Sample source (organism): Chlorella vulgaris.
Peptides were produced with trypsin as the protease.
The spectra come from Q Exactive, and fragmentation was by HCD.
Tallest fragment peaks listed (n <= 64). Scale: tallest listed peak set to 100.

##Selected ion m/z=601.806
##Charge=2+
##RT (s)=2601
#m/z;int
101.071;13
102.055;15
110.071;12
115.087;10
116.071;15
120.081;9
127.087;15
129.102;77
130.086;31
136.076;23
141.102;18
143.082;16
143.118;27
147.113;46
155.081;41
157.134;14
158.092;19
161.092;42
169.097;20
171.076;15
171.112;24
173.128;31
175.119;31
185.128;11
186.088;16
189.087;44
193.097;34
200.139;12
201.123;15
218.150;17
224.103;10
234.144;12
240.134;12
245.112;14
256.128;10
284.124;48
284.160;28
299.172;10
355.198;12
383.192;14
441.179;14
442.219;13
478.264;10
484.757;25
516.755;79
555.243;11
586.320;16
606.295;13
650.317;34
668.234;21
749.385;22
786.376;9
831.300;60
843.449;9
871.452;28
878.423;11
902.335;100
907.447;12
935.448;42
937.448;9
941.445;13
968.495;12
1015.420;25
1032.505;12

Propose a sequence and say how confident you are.
1) VAPGEVGDM(ox)IAK (prob. 99%)

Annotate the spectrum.
y1 +K	147.113
y2 +A	218.150
y4 +M(ox)I	478.264
y6 +GD	650.317
y7 +V	749.385
y8 +E	878.423
y9 +G	935.448
y10 +P	1032.505
y10 2+	516.755
b2 +VA	171.112
y1-H2O	129.102
y1-NH3	130.086
y2-H2O	200.139
y2-NH3	201.123
y6-CH4SO	586.320
y9-CH4SO	871.452
y10-CH4SO 2+	484.757
a2	143.118
PGE internal	284.124
PGEV internal	383.192
PGEVGD internal	555.243
immonium E	102.055

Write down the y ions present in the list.
y1, y2, y4, y6, y7, y8, y9 and y10.